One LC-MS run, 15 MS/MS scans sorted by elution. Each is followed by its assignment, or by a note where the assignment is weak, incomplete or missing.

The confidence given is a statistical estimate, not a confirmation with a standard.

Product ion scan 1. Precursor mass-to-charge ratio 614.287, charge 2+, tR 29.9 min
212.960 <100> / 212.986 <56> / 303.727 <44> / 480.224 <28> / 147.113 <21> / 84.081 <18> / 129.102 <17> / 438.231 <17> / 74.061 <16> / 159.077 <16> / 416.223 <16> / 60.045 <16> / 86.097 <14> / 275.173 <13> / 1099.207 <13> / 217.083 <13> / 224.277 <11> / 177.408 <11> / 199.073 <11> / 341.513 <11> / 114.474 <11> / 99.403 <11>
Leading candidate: ASGQGM[Oxidation]EIYQK (0.90)
Share of listed intensity explained: 27%
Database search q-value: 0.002
Fragment matches:
mz,ion
60.045,imm. S
84.081,imm. K-17
86.097,imm. L/I
129.102,y1-18
147.113,y1
159.077,b2
275.173,y2
438.231,y3

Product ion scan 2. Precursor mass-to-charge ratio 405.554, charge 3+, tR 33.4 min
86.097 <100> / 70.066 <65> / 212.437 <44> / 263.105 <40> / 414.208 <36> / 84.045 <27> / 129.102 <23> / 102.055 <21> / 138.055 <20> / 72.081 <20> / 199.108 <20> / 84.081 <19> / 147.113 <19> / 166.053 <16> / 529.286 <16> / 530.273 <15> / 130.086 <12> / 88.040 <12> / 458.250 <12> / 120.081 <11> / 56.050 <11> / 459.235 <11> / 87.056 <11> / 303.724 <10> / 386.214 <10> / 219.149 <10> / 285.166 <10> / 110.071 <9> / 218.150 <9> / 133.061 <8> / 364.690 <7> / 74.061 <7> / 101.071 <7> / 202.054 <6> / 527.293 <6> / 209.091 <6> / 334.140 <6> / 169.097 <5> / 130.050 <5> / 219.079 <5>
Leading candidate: RQELENNLAK (0.99)
Share of listed intensity explained: 45%
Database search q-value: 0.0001
Fragment matches:
mz,ion
74.061,y1(2+)
84.045,imm. E-18
84.081,imm. K-17
86.097,imm. L/I
87.056,imm. N
101.071,imm. Q
102.055,imm. E
129.102,y1-18
130.086,y1-17
147.113,y1
218.150,y2
285.166,b2
386.214,a3
414.208,b3
527.293,b4

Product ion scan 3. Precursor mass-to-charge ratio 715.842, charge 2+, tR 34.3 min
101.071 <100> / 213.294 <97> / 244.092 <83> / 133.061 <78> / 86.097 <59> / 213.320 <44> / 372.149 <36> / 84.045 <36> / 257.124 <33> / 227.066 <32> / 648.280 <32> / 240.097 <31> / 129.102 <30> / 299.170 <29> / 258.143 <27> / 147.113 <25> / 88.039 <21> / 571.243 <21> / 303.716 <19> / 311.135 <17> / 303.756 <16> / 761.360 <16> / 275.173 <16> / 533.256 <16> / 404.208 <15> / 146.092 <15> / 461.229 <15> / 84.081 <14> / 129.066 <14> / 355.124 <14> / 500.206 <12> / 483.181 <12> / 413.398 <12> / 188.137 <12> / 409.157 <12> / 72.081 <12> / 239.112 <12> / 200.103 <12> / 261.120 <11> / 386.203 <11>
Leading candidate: DQQQAVIDEQEK (0.99)
Share of listed intensity explained: 58%
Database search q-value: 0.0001
Fragment matches:
mz,ion
72.081,imm. V
84.045,imm. E-18
84.081,imm. K-17
86.097,imm. L/I
88.039,a1
101.071,imm. Q
129.102,y1-18
147.113,y1
227.066,b2-17
244.092,b2
258.143,y2-18
299.170,internal QAV
355.124,b3-17
372.149,b3
386.203,y3-18
404.208,y3
483.181,b4-17
500.206,b4
533.256,y4
571.243,b5
648.280,y5
761.360,y6

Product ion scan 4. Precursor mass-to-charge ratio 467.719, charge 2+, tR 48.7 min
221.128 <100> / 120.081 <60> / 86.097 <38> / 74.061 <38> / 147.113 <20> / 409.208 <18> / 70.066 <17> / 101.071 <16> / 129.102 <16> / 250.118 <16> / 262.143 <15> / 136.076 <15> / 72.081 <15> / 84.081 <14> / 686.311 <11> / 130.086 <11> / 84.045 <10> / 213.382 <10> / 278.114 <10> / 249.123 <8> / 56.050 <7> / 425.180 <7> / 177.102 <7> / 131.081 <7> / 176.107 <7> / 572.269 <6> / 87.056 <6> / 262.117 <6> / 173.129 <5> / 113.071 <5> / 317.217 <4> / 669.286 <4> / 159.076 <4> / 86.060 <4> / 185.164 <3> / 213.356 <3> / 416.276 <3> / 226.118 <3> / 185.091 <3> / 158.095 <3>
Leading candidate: TFNYFDK (0.99)
Share of listed intensity explained: 68%
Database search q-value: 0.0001
Fragment matches:
mz,ion
74.061,a1
84.081,imm. K-17
87.056,imm. N
120.081,imm. F
129.102,y1-18
130.086,y1-17
136.076,imm. Y
147.113,y1
221.128,a2
249.123,b2
250.118,internal NY-28
262.117,internal FN
262.143,y2
278.114,internal NY
409.208,y3
425.180,internal FNY
572.269,y4
669.286,y5-17
686.311,y5

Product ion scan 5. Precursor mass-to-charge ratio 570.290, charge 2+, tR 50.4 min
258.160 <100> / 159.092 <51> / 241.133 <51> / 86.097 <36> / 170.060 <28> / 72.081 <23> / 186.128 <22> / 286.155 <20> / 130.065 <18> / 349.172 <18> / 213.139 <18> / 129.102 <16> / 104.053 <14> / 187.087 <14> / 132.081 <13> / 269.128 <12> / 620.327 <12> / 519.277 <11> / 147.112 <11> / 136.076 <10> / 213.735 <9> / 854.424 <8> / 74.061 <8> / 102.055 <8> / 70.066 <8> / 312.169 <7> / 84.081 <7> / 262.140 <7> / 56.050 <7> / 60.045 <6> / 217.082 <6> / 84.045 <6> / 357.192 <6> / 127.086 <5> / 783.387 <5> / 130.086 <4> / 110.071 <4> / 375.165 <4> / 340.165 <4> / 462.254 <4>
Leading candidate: WVAYTGLSDK (0.99)
Share of listed intensity explained: 59%
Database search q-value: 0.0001
Fragment matches:
mz,ion
60.045,imm. S
72.081,imm. V
74.061,imm. T
84.081,imm. K-17
86.097,imm. L/I
129.102,y1-18
130.086,y1-17
136.076,imm. Y
147.112,y1
159.092,imm. W
258.160,a2
262.140,y2
286.155,b2
349.172,y3
357.192,b3
462.254,y4
519.277,y5
620.327,y6
783.387,y7
854.424,y8

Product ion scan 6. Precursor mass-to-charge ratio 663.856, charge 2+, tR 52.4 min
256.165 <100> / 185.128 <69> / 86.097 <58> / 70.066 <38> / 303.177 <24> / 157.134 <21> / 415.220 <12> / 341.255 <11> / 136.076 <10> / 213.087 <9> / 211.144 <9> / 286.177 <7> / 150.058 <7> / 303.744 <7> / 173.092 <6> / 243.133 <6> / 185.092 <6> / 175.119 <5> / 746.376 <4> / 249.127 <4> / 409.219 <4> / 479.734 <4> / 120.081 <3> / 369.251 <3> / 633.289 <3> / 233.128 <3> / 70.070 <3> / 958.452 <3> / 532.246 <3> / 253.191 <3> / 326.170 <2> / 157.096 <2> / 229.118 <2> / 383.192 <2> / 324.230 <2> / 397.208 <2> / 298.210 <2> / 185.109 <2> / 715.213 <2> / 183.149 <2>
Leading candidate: IAALPDLTNDQR (0.99)
Share of listed intensity explained: 81%
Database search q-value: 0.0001
Fragment matches:
mz,ion
70.066,imm. P
86.097,imm. L/I
157.134,a2
175.119,y1
183.149,internal LP-28
185.092,internal PD-28
185.128,b2
211.144,internal LP
213.087,internal PD
229.118,internal DL
256.165,b3
303.177,y2
326.170,internal LPD
341.255,a4
369.251,b4
397.208,internal ALPD
479.734,y8(2+)
532.246,y4
633.289,y5
746.376,y6
958.452,y8

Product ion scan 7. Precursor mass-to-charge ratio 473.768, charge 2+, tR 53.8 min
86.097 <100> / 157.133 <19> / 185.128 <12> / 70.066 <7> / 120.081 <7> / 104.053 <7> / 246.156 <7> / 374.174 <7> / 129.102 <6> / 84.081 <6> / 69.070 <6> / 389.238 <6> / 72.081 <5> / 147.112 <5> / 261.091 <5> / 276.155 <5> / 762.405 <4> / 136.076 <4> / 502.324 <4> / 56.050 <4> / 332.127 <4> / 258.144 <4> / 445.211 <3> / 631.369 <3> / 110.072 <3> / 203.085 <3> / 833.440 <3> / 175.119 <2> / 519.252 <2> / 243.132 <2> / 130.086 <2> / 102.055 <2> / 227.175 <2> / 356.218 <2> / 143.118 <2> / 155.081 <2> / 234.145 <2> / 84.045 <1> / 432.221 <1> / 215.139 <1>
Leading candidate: IAMELLEK (0.99)
Share of listed intensity explained: 80%
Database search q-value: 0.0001
Fragment matches:
mz,ion
84.045,imm. E-18
84.081,imm. K-17
86.097,imm. L/I
102.055,imm. E
104.053,imm. M
129.102,y1-18
130.086,y1-17
147.112,y1
157.133,a2
185.128,b2
203.085,internal AM
215.139,internal EL-28
227.175,internal LL
243.132,internal EL
258.144,y2-18
261.091,internal ME
276.155,y2
332.127,internal AME
356.218,internal ELL
374.174,internal MEL
389.238,y3
445.211,b4
502.324,y4
631.369,y5
762.405,y6
833.440,y7

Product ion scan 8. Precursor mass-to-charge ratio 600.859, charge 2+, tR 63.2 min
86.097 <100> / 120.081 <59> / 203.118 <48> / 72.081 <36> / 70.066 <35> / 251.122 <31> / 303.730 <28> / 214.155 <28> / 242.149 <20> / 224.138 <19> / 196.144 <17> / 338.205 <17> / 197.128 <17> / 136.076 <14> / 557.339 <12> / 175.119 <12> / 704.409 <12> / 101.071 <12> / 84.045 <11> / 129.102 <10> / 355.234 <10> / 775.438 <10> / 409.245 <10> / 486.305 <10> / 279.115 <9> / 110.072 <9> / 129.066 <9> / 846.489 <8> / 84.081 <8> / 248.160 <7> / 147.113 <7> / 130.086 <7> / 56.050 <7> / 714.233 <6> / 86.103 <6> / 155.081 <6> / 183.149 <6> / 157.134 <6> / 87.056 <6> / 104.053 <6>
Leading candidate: QLLAAFAPITR (0.99)
Share of listed intensity explained: 56%
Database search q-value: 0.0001
Fragment matches:
mz,ion
70.066,imm. P
84.045,imm. Q-17
86.097,imm. L/I
101.071,a1
120.081,imm. F
175.119,y1
214.155,a2
224.138,b2-18
242.149,b2
338.205,b3-17
355.234,b3
409.245,b4-17
486.305,y4
557.339,y5
704.409,y6
775.438,y7
846.489,y8

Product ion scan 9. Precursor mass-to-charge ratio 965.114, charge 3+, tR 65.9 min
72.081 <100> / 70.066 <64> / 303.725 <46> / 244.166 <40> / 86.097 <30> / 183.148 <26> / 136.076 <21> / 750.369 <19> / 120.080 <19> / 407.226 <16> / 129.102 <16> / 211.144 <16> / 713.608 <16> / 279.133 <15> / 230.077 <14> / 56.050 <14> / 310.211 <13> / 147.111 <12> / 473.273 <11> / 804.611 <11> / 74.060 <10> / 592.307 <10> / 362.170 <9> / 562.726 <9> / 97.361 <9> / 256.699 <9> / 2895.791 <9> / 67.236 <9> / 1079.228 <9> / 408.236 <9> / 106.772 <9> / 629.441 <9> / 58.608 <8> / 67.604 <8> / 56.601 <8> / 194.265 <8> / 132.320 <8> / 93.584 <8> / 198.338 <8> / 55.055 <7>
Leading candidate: EEGYTEMITPIVVNDSAM[Oxidation]FGTGQYPK (0.40); else EEGYTEM[Oxidation]ITPIVVNDSAMFGTGQYPK (0.20)
Localization is not certain.
Fragment matches under the best match:
mz,ion
70.066,imm. P
72.081,imm. V
74.060,y1(2+)
86.097,imm. L/I
120.080,imm. F
129.102,y1-18
136.076,imm. Y
147.111,y1
183.148,internal PI-28
211.144,internal PI
230.077,internal ND
244.166,y2
310.211,internal PIV
407.226,y3
592.307,y5
750.369,y7

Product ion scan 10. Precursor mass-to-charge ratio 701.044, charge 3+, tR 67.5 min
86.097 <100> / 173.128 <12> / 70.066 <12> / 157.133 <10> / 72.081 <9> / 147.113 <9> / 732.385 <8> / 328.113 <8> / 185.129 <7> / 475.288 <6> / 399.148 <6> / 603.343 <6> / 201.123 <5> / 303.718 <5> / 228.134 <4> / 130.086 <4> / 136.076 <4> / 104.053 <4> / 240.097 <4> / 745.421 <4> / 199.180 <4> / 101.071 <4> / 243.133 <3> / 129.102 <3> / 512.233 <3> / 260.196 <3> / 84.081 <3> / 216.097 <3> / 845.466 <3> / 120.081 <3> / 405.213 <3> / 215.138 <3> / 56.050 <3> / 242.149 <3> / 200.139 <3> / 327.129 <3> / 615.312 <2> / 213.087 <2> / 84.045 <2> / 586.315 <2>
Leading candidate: ALGYLNIPDDALIEQSQIK (0.99)
Share of listed intensity explained: 82%
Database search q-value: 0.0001
Fragment matches:
mz,ion
70.066,imm. P
84.045,imm. E-18
84.081,imm. K-17
86.097,imm. L/I
101.071,imm. Q
129.102,y1-18
130.086,y1-17
136.076,imm. Y
147.113,y1
157.133,a2
185.129,b2
200.139,internal LN-28
213.087,internal PD
215.138,internal IE-28
216.097,internal QS
228.134,internal LN
242.149,b3
243.133,internal IE
260.196,y2
328.113,internal PDD
399.148,internal PDDA
405.213,b4
475.288,y4
512.233,internal PDDAL
586.315,y5-17
603.343,y5
615.312,b6-17
732.385,y6
745.421,b7
845.466,y7

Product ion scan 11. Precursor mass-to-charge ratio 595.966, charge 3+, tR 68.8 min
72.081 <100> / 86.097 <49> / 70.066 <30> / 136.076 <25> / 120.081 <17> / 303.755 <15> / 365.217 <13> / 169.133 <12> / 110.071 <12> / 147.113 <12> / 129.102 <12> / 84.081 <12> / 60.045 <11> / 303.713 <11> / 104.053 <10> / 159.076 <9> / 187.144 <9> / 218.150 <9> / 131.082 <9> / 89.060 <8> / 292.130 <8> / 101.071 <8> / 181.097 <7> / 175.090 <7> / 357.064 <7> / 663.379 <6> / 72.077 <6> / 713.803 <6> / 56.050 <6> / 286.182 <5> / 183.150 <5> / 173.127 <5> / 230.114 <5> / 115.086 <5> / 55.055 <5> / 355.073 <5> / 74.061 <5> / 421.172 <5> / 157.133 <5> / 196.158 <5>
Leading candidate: YQETAAVSAAMNALFAK (0.90)
Share of listed intensity explained: 65%
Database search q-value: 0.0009
Fragment matches:
mz,ion
60.045,imm. S
72.081,imm. V
74.061,y1(2+)
84.081,imm. K-17
86.097,imm. L/I
101.071,imm. Q
104.053,imm. M
120.081,imm. F
129.102,y1-18
131.082,internal SA-28
136.076,imm. Y
147.113,y1
159.076,internal SA
218.150,y2
230.114,internal SAA
292.130,b2
365.217,y3
421.172,b3
663.379,y6

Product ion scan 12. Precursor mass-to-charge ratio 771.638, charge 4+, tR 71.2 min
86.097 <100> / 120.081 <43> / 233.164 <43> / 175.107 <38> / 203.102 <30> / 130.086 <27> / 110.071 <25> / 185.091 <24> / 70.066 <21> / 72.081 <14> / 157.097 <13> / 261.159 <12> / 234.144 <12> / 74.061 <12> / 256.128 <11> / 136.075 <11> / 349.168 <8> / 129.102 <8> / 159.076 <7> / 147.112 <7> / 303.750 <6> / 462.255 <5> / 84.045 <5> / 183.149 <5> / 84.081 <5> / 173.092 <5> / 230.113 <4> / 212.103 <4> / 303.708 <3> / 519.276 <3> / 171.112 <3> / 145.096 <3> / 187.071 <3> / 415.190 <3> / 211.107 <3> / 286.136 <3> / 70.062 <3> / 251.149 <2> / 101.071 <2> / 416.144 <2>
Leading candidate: LFGENDVVAHAILEHYLPTSATGEVADSK (0.60)
Fragment matches:
mz,ion
70.066,imm. P
72.081,imm. V
74.061,y1(2+)
84.045,imm. E-18
84.081,imm. K-17
86.097,imm. L/I
110.071,imm. H
120.081,imm. F
129.102,y1-18
130.086,y1-17
136.075,imm. Y
145.096,internal AT-28
147.112,y1
159.076,internal SA
171.112,internal VA
173.092,internal AT
187.071,internal GE
212.103,internal ATG-18
230.113,internal ATG
233.164,a2
234.144,y2
261.159,b2
286.136,internal PTS
349.168,y3
519.276,y5

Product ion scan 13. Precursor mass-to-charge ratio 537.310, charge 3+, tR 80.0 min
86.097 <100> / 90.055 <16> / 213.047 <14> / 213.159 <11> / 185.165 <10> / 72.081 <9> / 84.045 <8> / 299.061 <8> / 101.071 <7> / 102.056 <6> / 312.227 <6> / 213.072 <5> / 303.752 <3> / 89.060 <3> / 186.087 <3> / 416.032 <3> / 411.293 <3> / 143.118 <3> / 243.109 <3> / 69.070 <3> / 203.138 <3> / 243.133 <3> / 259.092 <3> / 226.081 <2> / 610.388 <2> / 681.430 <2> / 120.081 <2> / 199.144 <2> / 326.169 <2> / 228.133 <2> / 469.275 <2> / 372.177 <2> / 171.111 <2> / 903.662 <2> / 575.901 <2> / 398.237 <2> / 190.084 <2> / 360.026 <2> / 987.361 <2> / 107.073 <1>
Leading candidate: LVVVQAAIEEIQGGLA (0.90)
Share of listed intensity explained: 78%
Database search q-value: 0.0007
Fragment matches:
mz,ion
72.081,imm. V
84.045,imm. E-18
86.097,imm. L/I
90.055,y1
101.071,imm. Q
102.056,imm. E
143.118,internal GL-28
171.111,internal GL
185.165,a2
186.087,internal QG
199.144,internal VV
203.138,y2
213.159,b2
228.133,internal VQ
243.109,internal QGG
243.133,internal IE
259.092,internal EE
312.227,b3
372.177,internal IEE
398.237,internal VVQA
411.293,b4
610.388,b6
681.430,b7

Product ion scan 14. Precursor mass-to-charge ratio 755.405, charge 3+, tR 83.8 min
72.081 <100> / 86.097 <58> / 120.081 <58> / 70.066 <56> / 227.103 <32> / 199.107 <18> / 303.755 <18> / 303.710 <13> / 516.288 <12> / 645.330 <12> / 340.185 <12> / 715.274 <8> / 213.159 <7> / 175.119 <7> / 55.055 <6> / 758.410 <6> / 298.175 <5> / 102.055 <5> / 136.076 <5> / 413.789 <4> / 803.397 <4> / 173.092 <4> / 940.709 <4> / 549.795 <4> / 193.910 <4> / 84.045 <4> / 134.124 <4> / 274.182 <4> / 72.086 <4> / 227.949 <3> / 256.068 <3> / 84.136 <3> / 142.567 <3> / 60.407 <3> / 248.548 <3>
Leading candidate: LPVTFFDTFVPELIEQNVR (0.90)
Share of listed intensity explained: 77%
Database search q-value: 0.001
Fragment matches:
mz,ion
70.066,imm. P
72.081,imm. V
84.045,imm. E-18
86.097,imm. L/I
102.055,imm. E
120.081,imm. F
175.119,y1
199.107,internal PE-28
227.103,internal PE
298.175,internal PVT
340.185,internal PEL
516.288,y4
645.330,y5
758.410,y6

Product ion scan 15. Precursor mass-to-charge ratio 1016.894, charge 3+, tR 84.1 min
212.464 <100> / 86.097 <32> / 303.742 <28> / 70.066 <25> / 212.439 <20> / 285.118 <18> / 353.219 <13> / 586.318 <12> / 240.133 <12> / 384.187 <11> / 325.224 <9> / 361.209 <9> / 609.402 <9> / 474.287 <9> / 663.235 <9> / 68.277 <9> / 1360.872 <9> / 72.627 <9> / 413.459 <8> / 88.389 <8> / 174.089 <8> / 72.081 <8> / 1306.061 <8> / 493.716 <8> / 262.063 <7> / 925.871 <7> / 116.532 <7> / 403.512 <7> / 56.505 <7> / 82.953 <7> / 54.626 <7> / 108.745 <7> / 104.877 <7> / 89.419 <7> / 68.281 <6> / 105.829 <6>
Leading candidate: NSTVALIPAAILADTPVNFDNVPQILDVK (0.60)
Fragment matches:
mz,ion
70.066,imm. P
72.081,imm. V
86.097,imm. L/I
174.089,a2
240.133,internal PAA
285.118,b3-18
353.219,internal IPAA
361.209,y3
384.187,b4-18
474.287,y4
586.318,b6

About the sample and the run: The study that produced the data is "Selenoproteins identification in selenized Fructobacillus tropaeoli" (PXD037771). The material is from Fructobacillus tropaeoli. Proteins were digested with trypsin. Fragment spectra were generated by HCD and measured on Q Exactive HF.